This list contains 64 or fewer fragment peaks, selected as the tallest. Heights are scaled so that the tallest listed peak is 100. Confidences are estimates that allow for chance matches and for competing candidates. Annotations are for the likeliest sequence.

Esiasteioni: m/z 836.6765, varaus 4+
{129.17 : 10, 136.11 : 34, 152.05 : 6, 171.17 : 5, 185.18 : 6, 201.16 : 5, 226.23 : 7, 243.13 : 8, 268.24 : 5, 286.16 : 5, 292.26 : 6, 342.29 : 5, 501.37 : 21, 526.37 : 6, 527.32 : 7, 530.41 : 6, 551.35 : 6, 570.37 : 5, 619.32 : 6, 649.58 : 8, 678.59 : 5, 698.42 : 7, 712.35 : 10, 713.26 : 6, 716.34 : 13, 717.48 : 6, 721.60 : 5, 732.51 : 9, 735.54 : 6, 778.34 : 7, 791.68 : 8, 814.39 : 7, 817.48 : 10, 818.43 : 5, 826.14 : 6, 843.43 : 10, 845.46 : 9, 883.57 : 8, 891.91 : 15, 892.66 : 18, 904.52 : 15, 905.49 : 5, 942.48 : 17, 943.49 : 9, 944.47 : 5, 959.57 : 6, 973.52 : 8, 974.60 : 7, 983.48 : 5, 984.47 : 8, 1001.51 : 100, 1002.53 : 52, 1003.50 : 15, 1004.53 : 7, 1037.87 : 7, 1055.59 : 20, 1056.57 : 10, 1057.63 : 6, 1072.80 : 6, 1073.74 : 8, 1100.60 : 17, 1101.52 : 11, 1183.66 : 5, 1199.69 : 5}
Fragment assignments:
  530.41 y5
  716.34 y6 +W
  817.48 y7 +T
  904.52 y8 +S
  1001.51 y9 +P
  501.37 y9^2+
  1100.60 y10 +V
  1199.69 y11 +V
  526.37 b5
  712.35 b6 +W
  843.43 b7 +M
  942.48 b8 +V
  1055.59 b9 +I
  1183.66 b10 +K
  891.91 b16^2+
  973.52 b17^2+ +Y
  698.42 y6-H2O
  983.48 y9-H2O
  984.47 y9-NH3
  171.17 b2-H2O
  649.58 b17^3+ or b11^2+
  136.11 immonium Y
  713.26 b6 isotope
  717.48 y6 isotope
  818.43 y7 isotope
  905.49 y8 isotope
  943.49 b8 isotope
  1002.53 y9 isotope
  1056.57 b9 isotope
  1101.52 y10 isotope
Peptide call: GMLSHWMVIKDGIISNYQAVVPSTWNSGPR (0.99)
Mods: none | Mass error: +3.8 ppm | Intensity explained: 65% | Bond coverage: 15 of 29 | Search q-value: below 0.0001 | Observed mass: 3342.677 Da | Stretches of unproven order: G1-H5, D11-N16, Q18-A19, N26-R30

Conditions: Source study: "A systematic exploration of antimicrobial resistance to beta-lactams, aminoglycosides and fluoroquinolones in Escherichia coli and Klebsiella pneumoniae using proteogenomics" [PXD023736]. Organism of origin: Escherichia coli. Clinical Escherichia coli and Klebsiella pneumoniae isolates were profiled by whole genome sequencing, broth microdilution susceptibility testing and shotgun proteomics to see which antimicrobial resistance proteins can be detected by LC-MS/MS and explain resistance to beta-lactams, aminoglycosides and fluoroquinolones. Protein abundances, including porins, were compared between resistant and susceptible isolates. Overnight Mueller-Hinton II broth cultures pelleted; lysis in deoxycholate buffer with heat and sonication, reduction, alkylation, acetone precipitation, trypsin digestion; nano-LC C18 90-min gradient, Orbitrap Fusion Lumos DDA, HCD with ion trap MS/MS. Experimental condition: material: cell pellet; medium: Mueller-Hinton II broth; time: overnight culture. Proteins were subjected to digestion with trypsin. The spectra come from Orbitrap Fusion Lumos, and fragmentation was by HCD. Fragment tolerance: 0.5 m/z.